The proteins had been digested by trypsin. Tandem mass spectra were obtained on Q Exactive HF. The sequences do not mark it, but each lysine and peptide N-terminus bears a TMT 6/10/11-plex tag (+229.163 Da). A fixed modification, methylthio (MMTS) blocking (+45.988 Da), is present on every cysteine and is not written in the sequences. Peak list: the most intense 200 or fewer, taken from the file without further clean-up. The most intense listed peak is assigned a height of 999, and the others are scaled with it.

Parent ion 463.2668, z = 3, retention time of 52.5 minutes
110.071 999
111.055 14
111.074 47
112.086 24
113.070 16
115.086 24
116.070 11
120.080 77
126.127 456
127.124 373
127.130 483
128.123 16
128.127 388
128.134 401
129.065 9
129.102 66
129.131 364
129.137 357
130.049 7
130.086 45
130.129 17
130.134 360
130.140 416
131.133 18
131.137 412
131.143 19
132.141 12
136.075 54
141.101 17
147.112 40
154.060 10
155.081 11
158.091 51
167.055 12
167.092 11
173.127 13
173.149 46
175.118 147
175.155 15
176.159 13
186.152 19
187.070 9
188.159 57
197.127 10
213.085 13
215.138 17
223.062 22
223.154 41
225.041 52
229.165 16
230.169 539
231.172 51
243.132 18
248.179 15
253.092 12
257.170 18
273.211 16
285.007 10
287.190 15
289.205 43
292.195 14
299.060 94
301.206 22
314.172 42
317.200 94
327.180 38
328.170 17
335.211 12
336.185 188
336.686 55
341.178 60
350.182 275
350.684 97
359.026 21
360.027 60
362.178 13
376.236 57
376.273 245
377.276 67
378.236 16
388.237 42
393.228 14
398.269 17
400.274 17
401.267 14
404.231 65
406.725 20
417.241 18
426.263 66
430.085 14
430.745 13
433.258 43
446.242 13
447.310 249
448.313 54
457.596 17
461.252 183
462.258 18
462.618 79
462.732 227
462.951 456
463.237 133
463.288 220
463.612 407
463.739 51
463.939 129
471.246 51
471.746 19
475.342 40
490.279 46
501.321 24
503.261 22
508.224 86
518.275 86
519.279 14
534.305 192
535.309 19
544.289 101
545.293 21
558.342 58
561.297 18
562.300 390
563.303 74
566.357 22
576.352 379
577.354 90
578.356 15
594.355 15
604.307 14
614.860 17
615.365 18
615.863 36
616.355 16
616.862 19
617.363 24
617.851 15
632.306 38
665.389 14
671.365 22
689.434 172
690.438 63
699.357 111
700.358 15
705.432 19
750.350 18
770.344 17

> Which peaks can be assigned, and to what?
376.273 (y1), 447.310 (y2), 576.352 (y3), 689.434 (y4), 317.200 (b1), 404.231 (b2), 461.252 (b3), 562.300 (b4), 699.357 (b5), 350.182 (b5^2+), 406.725 (b6^2+), 471.246 (b7^2+), 558.342 (y3-18), 544.289 (b4-18), 341.178 (b5-18^2+), 289.205 (a1), 376.236 (a2), 433.258 (a3), 534.305 (a4), 671.365 (a5), 457.596 (precursor-17^3+), 215.138 (int(LE-28)), 243.132 (int(LE)), 110.071 (imm H), 230.169 (cleaved tag), 126.127 (reporter ion), 127.124 (reporter ion), 127.130 (reporter ion), 128.123 (reporter ion), 128.127 (reporter ion), 128.134 (reporter ion), 129.131 (reporter ion), 129.137 (reporter ion), 130.129 (reporter ion), 130.134 (reporter ion), 130.140 (reporter ion), 131.133 (reporter ion), 131.137 (reporter ion), 131.143 (reporter ion), 111.074 (imm H iso1), 132.141 (reporter ion iso1), 231.172 (cleaved tag iso1), 350.684 (b5^2+ iso1), 377.276 (y1 iso1), 448.313 (y2 iso1), 462.258 (b3 iso1), 471.746 (b7^2+ iso1), 535.309 (a4 iso1), 545.293 (b4-18 iso1), 563.303 (b4 iso1), 577.354 (y3 iso1), 578.356 (y3 iso2), 690.438 (y4 iso1), 700.358 (b5 iso1)

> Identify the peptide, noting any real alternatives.
SSGTHLEAK (0.99)

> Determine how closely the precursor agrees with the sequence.
The theoretical value, m/z 463.2697, yields a relative error of -6.3 ppm.

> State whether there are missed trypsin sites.
No.

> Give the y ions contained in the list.
y1, y2, y3 and y4.